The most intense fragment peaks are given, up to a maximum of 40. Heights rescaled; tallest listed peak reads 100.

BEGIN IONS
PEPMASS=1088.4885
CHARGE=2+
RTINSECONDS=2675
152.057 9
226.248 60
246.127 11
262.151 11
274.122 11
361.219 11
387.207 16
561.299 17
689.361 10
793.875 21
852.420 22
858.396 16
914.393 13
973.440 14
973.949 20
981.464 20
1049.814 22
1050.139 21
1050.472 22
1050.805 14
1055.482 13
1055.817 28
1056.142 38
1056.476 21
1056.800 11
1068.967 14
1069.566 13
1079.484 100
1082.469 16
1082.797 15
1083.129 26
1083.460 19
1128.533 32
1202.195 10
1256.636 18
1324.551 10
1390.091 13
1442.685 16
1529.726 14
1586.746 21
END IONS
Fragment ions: y2 at 262.15 | y3 at 361.22 | y5 at 561.30 | y6 at 689.36 | y7 at 852.42 | y8 at 981.46 | y9 at 1128.53 | y10 at 1256.64 | y12 at 1442.69 | y13 at 1529.73 | y14 at 1586.75 | y14^2 at 793.88 | y15^2 at 858.40 | y17^2 at 973.44 | b12 at 1324.55 | parent-H2O^2 at 1079.48 | y17^2 M+1 at 973.95
Possible peptides:
1. ETTEEGSGEKFEYQAEVSR | secure
Formula: C91H138N24O38 | Precursor error: +0.9 ppm | Share of listed intensity explained: 46% | Bonds covered: 13 of 18 | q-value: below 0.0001 | Measured neutral mass: 2174.962 Da | Residues whose order the peaks leave open: E1-T2, T3-E4, G8-E9, A15-E16, S18-R19

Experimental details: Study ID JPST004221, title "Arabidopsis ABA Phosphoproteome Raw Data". The sample derives from Arabidopsis thaliana. Conditions of this sample: strain: Col-0; genotype: wild type; material: shoot; treatment: abscisic acid (ABA); dose: 50 µM; time: 90 min; extract: phosphopeptide enrichment (HAMMOC). Digestion enzyme: trypsin. Instrument = Q Exactive; fragmentation = HCD.